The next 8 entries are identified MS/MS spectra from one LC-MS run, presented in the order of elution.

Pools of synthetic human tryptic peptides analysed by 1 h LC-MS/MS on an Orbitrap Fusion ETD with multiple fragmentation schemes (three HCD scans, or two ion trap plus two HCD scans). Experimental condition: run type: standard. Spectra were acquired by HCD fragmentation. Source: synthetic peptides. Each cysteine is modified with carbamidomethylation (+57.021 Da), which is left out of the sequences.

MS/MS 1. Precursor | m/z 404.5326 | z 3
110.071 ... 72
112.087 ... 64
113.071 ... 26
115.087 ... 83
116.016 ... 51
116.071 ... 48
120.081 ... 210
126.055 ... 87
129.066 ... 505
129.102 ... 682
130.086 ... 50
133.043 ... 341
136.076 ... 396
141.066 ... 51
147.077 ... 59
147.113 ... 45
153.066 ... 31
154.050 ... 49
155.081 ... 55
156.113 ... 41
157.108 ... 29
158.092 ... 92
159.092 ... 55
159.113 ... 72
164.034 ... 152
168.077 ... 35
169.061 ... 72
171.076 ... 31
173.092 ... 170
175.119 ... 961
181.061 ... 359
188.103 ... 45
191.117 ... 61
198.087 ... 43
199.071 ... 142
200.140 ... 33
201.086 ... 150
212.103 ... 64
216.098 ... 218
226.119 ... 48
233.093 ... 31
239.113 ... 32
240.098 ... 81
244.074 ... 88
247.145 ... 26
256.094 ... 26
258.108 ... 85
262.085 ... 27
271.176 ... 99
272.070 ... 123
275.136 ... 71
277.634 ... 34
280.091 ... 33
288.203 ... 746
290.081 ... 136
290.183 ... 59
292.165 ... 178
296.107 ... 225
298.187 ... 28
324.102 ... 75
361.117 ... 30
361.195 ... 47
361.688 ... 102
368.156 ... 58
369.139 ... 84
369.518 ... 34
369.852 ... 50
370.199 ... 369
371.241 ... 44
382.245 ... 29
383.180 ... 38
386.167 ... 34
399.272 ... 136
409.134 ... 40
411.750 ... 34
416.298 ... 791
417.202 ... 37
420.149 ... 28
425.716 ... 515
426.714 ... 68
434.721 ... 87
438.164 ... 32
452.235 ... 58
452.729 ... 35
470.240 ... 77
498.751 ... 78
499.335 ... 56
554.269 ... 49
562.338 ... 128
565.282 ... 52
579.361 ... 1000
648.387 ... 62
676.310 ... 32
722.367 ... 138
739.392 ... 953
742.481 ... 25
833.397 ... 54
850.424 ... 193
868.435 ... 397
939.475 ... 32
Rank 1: SQGAECYKLR, 0.99
Peaks accounted for:
579.36 y4
175.12 y1
739.39 y5
416.30 y3
288.20 y2
425.72 y6-H2O++
129.07 internal GA
868.44 y6
136.08 imm Y
370.20 y5++
133.04 imm C(cam)
296.11 internal CY-CO
216.10 b2
850.42 y6-H2O
292.17 internal YK
173.09 internal AE-CO
201.09 internal AE
199.07 b2-NH3
722.37 y5-NH3
290.08 internal EC
399.27 y3-NH3
562.34 y4-NH3
272.07 internal EC-H2O
361.69 y5-NH3++
271.18 y2-NH3
158.09 y1-NH3
434.72 y6++
258.11 internal GAE
240.10 internal GAE-H2O
498.75 y8++
470.24 y7++
324.10 internal CY
112.09 imm R-NH3
290.18 y4++
565.28 internal CYKL
554.27 y9-NH3++
188.10 a2
198.09 b2-H2O
386.17 internal QGAE
200.14 y3-NH3++
939.48 y7
361.12 internal AEC
157.11 y1-H2O
262.09 internal EC-CO
256.09 b3-NH3

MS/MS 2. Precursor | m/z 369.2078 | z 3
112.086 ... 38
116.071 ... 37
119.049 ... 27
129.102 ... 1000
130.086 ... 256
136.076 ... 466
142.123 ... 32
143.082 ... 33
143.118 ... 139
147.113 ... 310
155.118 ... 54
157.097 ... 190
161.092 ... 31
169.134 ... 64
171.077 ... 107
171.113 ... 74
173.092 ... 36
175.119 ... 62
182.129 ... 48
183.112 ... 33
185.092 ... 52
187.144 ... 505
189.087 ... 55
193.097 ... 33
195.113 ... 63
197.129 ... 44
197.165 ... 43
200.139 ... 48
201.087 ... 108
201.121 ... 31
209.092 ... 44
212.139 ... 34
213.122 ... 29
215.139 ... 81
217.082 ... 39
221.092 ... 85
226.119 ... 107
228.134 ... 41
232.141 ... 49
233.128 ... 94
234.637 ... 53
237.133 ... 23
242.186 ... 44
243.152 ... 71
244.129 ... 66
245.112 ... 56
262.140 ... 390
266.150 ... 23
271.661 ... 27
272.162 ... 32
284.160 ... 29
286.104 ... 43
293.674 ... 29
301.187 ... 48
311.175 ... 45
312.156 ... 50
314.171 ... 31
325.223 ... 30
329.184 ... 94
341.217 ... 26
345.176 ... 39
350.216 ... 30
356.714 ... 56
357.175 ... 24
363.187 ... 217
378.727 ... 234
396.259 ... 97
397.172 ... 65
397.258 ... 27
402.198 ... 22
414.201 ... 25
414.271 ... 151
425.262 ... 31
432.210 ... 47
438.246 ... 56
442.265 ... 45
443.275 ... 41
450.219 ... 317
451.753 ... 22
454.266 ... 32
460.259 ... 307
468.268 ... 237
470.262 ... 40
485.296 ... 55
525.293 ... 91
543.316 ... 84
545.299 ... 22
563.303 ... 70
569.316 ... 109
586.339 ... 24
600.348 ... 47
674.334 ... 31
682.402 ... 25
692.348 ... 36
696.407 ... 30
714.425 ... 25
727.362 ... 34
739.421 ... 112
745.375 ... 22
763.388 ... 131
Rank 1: TLKAELSTDK, 0.99
Peaks accounted for:
129.10 y1-H2O
187.14 a2
262.14 y2
450.22 y4
147.11 y1
130.09 y1-NH3
363.19 y3
414.27 b4
763.39 y7
396.26 b4-H2O
329.18 internal KAE
543.32 b5
215.14 b2
563.30 y5
244.13 y2-H2O
245.11 y2-NH3
432.21 y4-H2O
442.27 internal LKAE
197.13 b2-H2O
345.18 y3-H2O
173.09 y3-H2O++
692.35 y6
272.16 b5++
314.17 internal AEL
674.33 y6-H2O
325.22 b3-H2O
745.38 y7-H2O

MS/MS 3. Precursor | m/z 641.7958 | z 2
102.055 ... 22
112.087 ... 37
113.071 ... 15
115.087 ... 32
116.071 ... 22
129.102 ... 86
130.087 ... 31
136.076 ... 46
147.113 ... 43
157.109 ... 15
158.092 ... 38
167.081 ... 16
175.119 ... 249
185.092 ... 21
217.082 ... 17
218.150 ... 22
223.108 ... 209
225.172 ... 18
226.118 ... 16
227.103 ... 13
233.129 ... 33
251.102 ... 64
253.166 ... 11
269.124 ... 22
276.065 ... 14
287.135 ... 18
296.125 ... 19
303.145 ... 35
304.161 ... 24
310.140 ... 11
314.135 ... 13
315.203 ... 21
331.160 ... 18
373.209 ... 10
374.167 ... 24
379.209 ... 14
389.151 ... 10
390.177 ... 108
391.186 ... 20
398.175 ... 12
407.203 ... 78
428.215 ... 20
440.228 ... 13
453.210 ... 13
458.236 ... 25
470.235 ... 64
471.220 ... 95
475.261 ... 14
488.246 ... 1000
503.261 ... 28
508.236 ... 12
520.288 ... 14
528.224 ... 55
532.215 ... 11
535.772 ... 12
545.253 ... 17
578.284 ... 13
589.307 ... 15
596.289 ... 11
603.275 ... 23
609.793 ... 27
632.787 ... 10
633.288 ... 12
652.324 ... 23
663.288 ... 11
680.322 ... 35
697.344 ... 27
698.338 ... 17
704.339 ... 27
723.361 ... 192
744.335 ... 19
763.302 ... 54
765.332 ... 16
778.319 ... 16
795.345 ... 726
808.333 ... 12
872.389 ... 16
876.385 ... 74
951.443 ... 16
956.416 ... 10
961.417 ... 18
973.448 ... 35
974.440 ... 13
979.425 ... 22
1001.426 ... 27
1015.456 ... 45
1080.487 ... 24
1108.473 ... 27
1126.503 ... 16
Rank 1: SYRLCDPSER, 0.99
Peaks accounted for:
488.25 y4
795.35 b6
175.12 y1
223.11 a2
390.18 b3-NH3
471.22 y4-NH3
407.20 b3
876.39 y7
251.10 b2
470.24 y4-H2O
763.30 y6
136.08 imm Y
1015.46 y8-NH3
158.09 y1-NH3
112.09 imm R-NH3
680.32 b5
503.26 b4-NH3
1108.47 b9
374.17 y3-NH3
304.16 y2
652.32 a5
603.28 y5
979.43 b8
102.06 imm E
185.09 internal PS
296.13 internal PSE-H2O
961.42 b8-H2O
287.14 y2-NH3
545.25 internal RLCD
217.08 internal SE
778.32 b6-NH3
167.08 internal PS-H2O
157.11 y1-H2O
379.21 a3
520.29 b4
276.07 internal CD
314.14 internal PSE
398.18 b6++
508.24 y8-NH3++
633.29 precursor-NH3++
663.29 b5-NH3
389.15 internal LCD
632.79 precursor-H2O++

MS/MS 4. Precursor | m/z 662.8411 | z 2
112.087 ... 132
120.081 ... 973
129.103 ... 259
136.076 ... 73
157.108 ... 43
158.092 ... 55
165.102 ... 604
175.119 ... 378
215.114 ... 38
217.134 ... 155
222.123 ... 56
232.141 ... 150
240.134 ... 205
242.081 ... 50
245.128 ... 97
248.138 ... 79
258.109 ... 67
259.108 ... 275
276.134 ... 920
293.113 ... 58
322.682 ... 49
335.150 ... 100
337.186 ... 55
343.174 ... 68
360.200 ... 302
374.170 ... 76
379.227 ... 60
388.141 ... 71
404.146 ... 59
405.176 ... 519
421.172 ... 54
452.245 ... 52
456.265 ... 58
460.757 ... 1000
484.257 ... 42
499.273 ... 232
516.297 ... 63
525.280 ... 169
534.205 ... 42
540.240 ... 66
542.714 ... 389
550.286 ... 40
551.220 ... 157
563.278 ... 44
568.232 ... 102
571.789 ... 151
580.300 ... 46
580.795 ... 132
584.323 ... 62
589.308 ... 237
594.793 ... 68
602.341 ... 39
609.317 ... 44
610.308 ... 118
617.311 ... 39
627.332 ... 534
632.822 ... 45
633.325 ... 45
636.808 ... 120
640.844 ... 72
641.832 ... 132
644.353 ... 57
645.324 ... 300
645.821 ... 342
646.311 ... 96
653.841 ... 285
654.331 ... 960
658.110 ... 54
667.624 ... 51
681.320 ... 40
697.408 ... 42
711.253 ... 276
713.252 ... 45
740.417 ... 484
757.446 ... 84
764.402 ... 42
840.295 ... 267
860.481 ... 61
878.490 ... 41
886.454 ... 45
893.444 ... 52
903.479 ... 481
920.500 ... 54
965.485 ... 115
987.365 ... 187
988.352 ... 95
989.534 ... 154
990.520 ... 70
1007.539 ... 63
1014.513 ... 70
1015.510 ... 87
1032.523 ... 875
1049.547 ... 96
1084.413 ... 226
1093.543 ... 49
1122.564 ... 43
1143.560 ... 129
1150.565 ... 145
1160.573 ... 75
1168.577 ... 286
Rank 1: FQEYLQRQGR, 0.99
Peaks accounted for:
460.76 y7++
120.08 imm F
654.33 precursor-NH3++
276.13 b2
1032.52 y8-NH3
627.33 y5-NH3
405.18 b3
740.42 y6-NH3
903.48 y7-NH3
175.12 y1
360.20 y3
653.84 precursor-H2O++
259.11 b2-NH3
589.31 y9++
499.27 y4-NH3
525.28 y8++
551.22 b4-NH3
232.14 y2
1150.57 b9
112.09 imm R-NH3
580.80 y9-NH3++
965.49 b7
568.23 b4
1049.55 y8
757.45 y6
248.14 a2
1160.57 y9-NH3
136.08 imm Y
343.17 y3-NH3
258.11 internal QE
516.30 y4
379.23 y6++
293.11 internal EY
644.35 y5
158.09 y1-NH3
421.17 internal QEY
920.50 y7
452.25 y7-NH3++
1093.54 b8
322.68 y5++
580.30 y9-H2O++
1122.56 a9
157.11 y1-H2O
681.32 b5
215.11 y2-NH3

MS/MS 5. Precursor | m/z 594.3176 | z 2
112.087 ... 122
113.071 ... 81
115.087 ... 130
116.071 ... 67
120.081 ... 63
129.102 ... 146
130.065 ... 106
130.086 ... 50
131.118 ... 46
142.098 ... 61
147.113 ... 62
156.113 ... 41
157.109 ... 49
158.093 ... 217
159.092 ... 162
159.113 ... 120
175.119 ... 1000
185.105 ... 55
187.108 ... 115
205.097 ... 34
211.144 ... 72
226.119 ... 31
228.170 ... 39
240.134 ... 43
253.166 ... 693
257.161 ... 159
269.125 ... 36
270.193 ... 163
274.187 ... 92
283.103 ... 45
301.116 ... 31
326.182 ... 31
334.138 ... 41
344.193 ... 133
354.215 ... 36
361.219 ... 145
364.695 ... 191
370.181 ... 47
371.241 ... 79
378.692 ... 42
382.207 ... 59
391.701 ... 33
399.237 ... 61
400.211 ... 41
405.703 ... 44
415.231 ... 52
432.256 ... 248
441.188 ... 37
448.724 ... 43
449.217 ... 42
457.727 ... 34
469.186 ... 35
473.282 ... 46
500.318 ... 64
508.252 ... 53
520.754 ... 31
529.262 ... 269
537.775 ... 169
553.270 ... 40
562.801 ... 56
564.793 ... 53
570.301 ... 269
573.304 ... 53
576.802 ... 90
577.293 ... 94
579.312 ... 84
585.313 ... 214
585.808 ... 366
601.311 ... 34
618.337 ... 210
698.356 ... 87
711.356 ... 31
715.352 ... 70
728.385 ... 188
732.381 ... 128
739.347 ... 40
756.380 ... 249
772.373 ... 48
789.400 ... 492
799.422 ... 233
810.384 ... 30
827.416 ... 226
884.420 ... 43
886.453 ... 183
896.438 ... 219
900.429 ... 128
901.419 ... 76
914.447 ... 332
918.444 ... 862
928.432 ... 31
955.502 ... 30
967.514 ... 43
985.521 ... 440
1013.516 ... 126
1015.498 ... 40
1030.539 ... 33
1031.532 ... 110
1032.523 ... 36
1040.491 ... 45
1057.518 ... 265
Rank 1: LREGNWASVR, 0.99
Peaks accounted for:
175.12 y1
918.44 y8
253.17 b2-NH3
789.40 y7
985.52 a9
585.81 precursor-NH3++
914.45 b8
529.26 y9-NH3++
570.30 b5
1057.52 y9-NH3
756.38 b6
432.26 y4
799.42 a7
827.42 b7
896.44 b8-H2O
158.09 y1-NH3
585.31 precursor-H2O++
618.34 y5
728.39 a6
886.45 a8
537.78 y9++
270.19 b2
159.09 imm W
257.16 y2-NH3
361.22 y3
344.19 y3-NH3
900.43 y8-H2O
732.38 y6
1013.52 b9
112.09 imm R-NH3
159.11 internal SV-CO
187.11 internal SV
274.19 y2
371.24 a3
901.42 y8-NH3
715.35 y6-NH3
399.24 b3
382.21 b3-NH3
415.23 y4-NH3
157.11 y1-H2O
772.37 y7-NH3
370.18 b6-NH3++
283.10 internal EGN-H2O
405.70 b7-NH3++
448.72 b8-H2O++
449.22 b8-NH3++
378.69 b6++
553.27 b5-NH3
739.35 b6-NH3
457.73 b8++
601.31 y5-NH3
301.12 internal EGN
810.38 b7-NH3

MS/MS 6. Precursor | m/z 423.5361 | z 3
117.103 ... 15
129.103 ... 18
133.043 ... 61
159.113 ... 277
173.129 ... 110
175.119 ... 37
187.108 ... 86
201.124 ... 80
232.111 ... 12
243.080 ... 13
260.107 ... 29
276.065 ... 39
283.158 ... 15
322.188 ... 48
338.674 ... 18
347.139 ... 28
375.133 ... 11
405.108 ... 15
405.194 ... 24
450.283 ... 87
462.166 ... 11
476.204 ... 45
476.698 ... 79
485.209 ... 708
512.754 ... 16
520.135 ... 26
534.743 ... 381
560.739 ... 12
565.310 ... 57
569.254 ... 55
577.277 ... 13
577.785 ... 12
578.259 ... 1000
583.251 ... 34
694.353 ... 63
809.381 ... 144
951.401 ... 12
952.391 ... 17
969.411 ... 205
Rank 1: ISVCDEDKFR, 0.99
Peaks accounted for:
578.26 y9++
485.21 y7++
534.74 y8++
159.11 internal SV-CO
969.41 y7
809.38 y6
173.13 a2
450.28 y3
187.11 internal SV
201.12 b2
476.70 y7-NH3++
694.35 y5
133.04 imm C(cam)
565.31 y4
569.25 y9-H2O++
322.19 y2
476.20 y7-H2O++
276.07 internal CD
175.12 y1
260.11 internal VC
347.14 internal SVC
520.14 internal CDED
405.19 y6++
338.67 y5-H2O++
952.39 y7-NH3
283.16 y4++
405.11 internal CDE
232.11 internal VC-CO
951.40 y7-H2O
375.13 internal VCD
462.17 internal SVCD

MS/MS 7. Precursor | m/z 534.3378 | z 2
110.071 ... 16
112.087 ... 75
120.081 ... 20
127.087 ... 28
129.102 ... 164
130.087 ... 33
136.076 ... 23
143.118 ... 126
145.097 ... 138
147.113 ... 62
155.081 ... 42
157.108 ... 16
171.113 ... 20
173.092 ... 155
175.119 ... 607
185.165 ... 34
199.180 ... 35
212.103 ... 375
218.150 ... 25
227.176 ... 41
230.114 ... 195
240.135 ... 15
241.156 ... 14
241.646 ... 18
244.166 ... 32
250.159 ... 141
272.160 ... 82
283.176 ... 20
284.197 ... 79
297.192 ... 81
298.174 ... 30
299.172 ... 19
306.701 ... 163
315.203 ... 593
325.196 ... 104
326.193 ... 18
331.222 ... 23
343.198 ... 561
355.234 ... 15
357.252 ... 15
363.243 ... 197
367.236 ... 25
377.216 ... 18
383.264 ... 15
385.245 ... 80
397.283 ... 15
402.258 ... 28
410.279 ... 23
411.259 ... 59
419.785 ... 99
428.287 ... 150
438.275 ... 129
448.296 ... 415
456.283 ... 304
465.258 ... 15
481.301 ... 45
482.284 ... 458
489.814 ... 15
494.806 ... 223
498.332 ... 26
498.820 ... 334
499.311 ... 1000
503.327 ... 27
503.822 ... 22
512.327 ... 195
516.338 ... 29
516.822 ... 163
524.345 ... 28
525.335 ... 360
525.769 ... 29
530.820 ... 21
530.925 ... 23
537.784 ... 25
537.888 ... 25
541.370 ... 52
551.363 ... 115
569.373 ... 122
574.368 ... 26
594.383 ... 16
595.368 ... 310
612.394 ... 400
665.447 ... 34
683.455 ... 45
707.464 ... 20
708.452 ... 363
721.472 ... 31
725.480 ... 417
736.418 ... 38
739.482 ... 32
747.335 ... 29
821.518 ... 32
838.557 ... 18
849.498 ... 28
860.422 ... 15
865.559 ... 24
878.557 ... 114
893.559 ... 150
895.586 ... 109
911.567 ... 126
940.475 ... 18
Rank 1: ATGIILPARR, 0.99
Peaks accounted for:
499.31 y4
175.12 y1
315.20 a4
343.20 b4
482.28 y4-NH3
725.48 y6
448.30 y8++
612.39 y5
212.10 b3-H2O
708.45 y6-NH3
525.34 precursor-H2O++
498.82 y9++
595.37 y5-NH3
456.28 b5
363.24 y6++
230.11 b3
306.70 y5++
173.09 b2
428.29 a5
893.56 b9
145.10 a2
438.28 b5-H2O
143.12 internal GI-CO
878.56 y8-NH3
895.59 y8
419.79 y7++
272.16 internal TGI
385.25 internal TGII
284.20 internal GII
112.09 imm R-NH3
481.30 y4-H2O
155.08 b2-H2O
227.18 internal II
199.18 internal II-CO
402.26 y3
865.56 a9
331.22 y2
171.11 internal GI
838.56 y7
157.11 y1-H2O
489.81 y9-H2O++
397.28 internal GIIL

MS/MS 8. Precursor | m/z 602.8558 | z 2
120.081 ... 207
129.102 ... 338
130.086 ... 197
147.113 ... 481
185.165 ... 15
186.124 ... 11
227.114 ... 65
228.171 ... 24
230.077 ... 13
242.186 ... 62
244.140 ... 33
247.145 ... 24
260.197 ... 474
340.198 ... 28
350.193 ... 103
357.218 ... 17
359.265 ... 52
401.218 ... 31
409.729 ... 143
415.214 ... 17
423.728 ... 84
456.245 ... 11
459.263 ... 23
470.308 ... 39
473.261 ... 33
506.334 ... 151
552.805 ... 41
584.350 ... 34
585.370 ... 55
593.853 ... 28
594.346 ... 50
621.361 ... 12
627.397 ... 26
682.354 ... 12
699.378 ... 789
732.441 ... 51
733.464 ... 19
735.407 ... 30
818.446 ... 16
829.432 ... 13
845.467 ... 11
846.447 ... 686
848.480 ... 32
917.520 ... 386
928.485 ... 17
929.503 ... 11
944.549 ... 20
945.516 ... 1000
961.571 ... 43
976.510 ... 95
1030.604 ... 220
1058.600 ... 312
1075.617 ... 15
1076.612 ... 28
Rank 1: SRLINDFVIK, 0.99
Peaks accounted for:
945.52 b8
699.38 b6
846.45 b7
147.11 y1
260.20 y2
917.52 a8
129.10 y1-H2O
1058.60 b9
1030.60 a9
120.08 imm F
130.09 y1-NH3
506.33 y4
350.19 b6++
423.73 b7++
227.11 b2-NH3
242.19 y2-H2O
359.27 y3
594.35 precursor-NH3++
961.57 y8
470.31 b4
584.35 b5
244.14 b2
473.26 b8++
848.48 y7
735.41 y6
593.85 precursor-H2O++
340.20 b3-NH3
247.15 internal FV
944.55 y8-NH3
415.21 b7-NH3++
928.49 b8-NH3
818.45 a7
230.08 internal ND
621.36 y5
682.35 b6-NH3
456.25 internal LIND